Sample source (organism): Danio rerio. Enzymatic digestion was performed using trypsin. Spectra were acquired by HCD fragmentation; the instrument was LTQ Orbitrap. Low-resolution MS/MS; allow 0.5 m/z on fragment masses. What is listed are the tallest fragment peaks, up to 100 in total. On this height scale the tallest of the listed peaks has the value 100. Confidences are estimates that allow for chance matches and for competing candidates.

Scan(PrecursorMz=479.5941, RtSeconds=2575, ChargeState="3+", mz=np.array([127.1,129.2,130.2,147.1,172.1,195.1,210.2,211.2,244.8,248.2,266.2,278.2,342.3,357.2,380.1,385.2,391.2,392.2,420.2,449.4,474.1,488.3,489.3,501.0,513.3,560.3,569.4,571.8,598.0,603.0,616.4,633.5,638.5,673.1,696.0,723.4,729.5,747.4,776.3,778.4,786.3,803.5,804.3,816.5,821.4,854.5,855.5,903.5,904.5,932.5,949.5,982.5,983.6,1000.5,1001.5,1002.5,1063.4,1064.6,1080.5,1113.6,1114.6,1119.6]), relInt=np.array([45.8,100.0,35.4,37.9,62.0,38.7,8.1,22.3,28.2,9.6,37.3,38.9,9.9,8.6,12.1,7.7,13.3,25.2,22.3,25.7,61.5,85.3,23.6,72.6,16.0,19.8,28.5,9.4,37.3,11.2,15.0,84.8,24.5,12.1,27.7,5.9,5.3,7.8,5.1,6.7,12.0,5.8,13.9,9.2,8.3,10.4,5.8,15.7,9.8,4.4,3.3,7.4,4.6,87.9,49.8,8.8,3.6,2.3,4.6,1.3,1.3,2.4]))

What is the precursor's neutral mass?
The calculation (m/z − 1.00728) × 3 returns 1435.760 Da.

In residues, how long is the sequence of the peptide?
14 amino acid residues.

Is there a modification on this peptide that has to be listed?
No, there is none to report.

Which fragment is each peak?
147.1 (y1 +K) | 278.2 (y2 +M) | 391.2 (y3 +I) | 488.3 (y4 +P) | 244.8 (y4 2+) | 616.4 (y5 +K) | 729.5 (y6 +L) | 816.5 (y7 +S) | 903.5 (y8 +S) | 1000.5 (y9 +P) | 501.0 (y9 2+) | 569.4 (y10 2+ +H) | 380.1 (y10 3+) | 598.0 (y11 2+ +G) | 633.5 (y12 2+ +A) | 172.1 (b2 +GN) | 821.4 (b9) | 949.5 (b10 +K) | 129.2 (y1-H2O) | 982.5 (y9-H2O) | 1119.6 (y10-H2O) | 560.3 (y10-H2O 2+) | 420.2 (b5-NH3) | 803.5 (b9-H2O) | 804.3 (b9-NH3) | 932.5 (b10-NH3) | 489.3 (y4 M+1) | 904.5 (y8 M+1) | 983.6 (y9-H2O M+1) | 1001.5 (y9 M+1)

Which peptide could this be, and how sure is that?
GNAGHPSSLKPIMK
ID confidence: 99%

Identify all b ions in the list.
b2, b9 and b10.

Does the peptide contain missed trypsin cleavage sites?
No.